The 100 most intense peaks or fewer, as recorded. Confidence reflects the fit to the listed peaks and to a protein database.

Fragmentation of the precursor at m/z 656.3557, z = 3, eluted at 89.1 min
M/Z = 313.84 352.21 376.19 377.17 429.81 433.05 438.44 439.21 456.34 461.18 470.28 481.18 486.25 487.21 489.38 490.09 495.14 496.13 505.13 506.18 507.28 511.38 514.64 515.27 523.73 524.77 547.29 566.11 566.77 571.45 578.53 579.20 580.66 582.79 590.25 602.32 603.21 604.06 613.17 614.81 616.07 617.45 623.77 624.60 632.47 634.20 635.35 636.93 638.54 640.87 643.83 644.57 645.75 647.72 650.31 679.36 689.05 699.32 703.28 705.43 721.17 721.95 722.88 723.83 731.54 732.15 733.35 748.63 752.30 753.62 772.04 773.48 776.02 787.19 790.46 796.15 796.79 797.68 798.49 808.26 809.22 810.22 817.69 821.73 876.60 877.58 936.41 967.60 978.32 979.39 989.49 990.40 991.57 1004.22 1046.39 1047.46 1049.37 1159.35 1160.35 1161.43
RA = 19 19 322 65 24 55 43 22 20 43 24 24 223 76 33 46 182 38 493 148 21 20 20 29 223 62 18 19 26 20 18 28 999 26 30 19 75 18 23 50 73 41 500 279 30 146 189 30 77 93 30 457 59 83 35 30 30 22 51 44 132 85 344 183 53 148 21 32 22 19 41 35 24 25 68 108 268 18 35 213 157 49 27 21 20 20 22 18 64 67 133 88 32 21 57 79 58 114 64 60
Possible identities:
1. (+229.16)-ASVC(+57.02)QTIGISSEEK(+229.16) | 99%
Modifications: a TMT 6/10/11-plex tag on the N-terminus, carbamidomethylation on C4 and a TMT 6/10/11-plex tag on K14; Elemental formula: C77[13C]8H145N19[15N]2O29S; Calculated mass: 1966.0447 Da; Bond coverage: 7 of 13; Source protein: Structural maintenance of chromosomes flexible hinge domain-containing protein 1 (Smchd1, Q6P5D8); Measured neutral mass: 1966.045 Da; Residues whose order the peaks leave open: A1-I7
Peak identities: 376.19 [y1] | 377.17 [y1 isotope] | 486.25 [b7-H2O++] | 495.14 [b7++] | 505.13 [y2] | 506.18 [y2 isotope] | 523.73 [b8++] | 580.66 [b9++] | 623.77 [b10++] | 634.20 [y3] | 703.28 [y4-H2O] | 721.17 [y4] | 722.88 [b12-H2O++] | 796.79 [b13++] | 808.26 [y5] | 978.32 [y7] | 989.49 [b7] | 990.40 [b7 isotope] | 1046.39 [b8] | 1159.35 [b9] | 1160.35 [b9 isotope]

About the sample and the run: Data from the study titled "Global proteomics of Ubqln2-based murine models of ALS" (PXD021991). Organisms in this study: Homo sapiens and Mus musculus. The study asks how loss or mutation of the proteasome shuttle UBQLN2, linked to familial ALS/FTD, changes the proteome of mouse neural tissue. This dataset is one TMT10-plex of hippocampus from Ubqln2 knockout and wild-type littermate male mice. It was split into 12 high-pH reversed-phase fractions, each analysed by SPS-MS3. Sample conditions: material: hippocampus; tmt channels: Ubqln2 knockout and wild type littermates mixed; method: TMT10-plex SPS-MS3, Orbitrap Fusion; fraction: 5. Proteins were proteolysed with trypsin. Ion dissociation was performed by CID. The fragment scans are low resolution (about ±0.5 m/z).